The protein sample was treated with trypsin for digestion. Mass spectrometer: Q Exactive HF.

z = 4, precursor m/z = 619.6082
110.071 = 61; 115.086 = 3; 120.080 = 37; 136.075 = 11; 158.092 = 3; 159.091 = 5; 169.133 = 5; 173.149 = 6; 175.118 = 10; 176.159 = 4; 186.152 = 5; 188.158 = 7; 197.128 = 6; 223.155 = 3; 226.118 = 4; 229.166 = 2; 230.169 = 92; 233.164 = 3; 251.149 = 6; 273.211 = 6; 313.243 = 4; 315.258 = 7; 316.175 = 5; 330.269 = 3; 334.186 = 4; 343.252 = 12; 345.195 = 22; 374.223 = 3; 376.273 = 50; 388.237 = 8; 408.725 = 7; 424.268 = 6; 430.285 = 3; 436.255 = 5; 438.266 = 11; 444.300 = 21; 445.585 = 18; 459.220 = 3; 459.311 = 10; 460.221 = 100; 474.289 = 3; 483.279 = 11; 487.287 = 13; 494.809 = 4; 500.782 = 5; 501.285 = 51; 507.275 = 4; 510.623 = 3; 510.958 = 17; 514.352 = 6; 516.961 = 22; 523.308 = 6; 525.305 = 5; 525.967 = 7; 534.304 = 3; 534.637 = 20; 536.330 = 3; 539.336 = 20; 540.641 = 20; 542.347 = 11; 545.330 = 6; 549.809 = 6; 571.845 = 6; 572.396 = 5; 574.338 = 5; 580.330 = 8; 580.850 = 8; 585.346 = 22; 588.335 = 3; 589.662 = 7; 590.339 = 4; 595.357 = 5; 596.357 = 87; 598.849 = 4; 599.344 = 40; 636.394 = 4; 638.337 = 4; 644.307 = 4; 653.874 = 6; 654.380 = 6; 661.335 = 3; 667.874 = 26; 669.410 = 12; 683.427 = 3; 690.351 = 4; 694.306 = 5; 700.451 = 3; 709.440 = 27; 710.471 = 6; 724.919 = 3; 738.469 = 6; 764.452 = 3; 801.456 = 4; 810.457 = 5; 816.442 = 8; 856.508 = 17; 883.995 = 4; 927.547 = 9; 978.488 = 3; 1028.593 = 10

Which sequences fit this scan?
1. (+229.16)-DDPSK(+229.16)PVHLTAFLGYK(+229.16) [confident]

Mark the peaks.
immonium H (110.071), immonium F (120.080), immonium Y (136.075), PV-28 internal (169.133), PV internal (197.128), HL-28 internal (223.155), intact tag (230.169), HL internal (251.149), PVH internal (334.186), b1 (345.195), y1 (376.273), b8^3 (445.585), b2 (460.221), b9^3 (483.279), b5^2 (501.285), b10^3 (516.961), y2 (539.336), b11^3 (540.641), PSK(+229.16) internal (542.347), b6^2 (549.809), b12^3 (589.662), b7-18^2 (590.339), y3 (596.357), b7^2 (599.344), b4 (644.307), b8^2 (667.874), y4 (709.440), PSK(+229.16)PV internal (738.469), b11-18^2 (801.456), b11^2 (810.457), y5 (856.508), b12^2 (883.995), y6 (927.547), y7 (1028.593)

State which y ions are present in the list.
y1, y2, y3, y4, y5, y6 and y7.

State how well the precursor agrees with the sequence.
The calculated m/z comes out at 619.6108, for an error of -4.2 ppm.

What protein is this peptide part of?
Large ribosomal subunit protein uL3 (Rpl3, P21531, Rattus norvegicus), residues 35 to 50.

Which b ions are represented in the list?
b1, b2, b4, b5, b6, b7, b8, b9, b10, b11 and b12.